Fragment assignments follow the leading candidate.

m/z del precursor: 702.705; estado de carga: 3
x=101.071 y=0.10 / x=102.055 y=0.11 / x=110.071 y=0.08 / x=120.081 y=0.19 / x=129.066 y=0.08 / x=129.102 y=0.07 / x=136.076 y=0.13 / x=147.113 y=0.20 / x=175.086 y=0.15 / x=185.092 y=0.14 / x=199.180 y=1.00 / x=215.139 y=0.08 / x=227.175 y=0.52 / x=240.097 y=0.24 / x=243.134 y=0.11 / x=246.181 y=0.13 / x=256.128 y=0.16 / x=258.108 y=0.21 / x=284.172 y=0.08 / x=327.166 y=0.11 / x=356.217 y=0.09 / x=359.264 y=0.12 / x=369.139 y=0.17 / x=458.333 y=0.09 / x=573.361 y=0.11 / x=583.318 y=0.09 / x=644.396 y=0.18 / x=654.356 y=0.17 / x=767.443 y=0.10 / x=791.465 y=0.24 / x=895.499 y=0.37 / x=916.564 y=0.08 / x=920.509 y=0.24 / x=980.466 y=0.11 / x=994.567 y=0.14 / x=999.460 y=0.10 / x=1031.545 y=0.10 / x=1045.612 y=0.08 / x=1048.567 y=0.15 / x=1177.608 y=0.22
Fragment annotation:
199.180,a2
227.175,b2
895.499,y9
240.097,EQ-H2O internal
258.108,EQ internal
147.113,y1
654.356,y6
994.567,y10
243.134,IQ[Deamidated] internal
102.055,immonium E
767.443,y7
999.460,b8
101.071,immonium Q
356.217,b3
583.318,y5
284.172,y2
129.066,GA internal
215.139,IQ[Deamidated]-CO internal
110.071,immonium H
129.102,y1-H2O
Candidate: LIQ[Deamidated]EQEQELVGALAADLHK
Probability correct: 0.90
Other possibilities: none close
Molecular formula: C92H152N24O32 | Calculated mass: 2105.1004 Da | Share of listed intensity explained: 58% | Bond coverage: 10 of 18 | Protein: Aldehyde dehydrogenase, dimeric NADP-preferring (ALDH3A1, P30838) | Position in protein: 36-54

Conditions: The biological source of the sample is Homo sapiens. Conditions of this sample: material: saliva; clinical group: healthy; fraction: 8. Enzyme: trypsin. Fragmentation | HCD.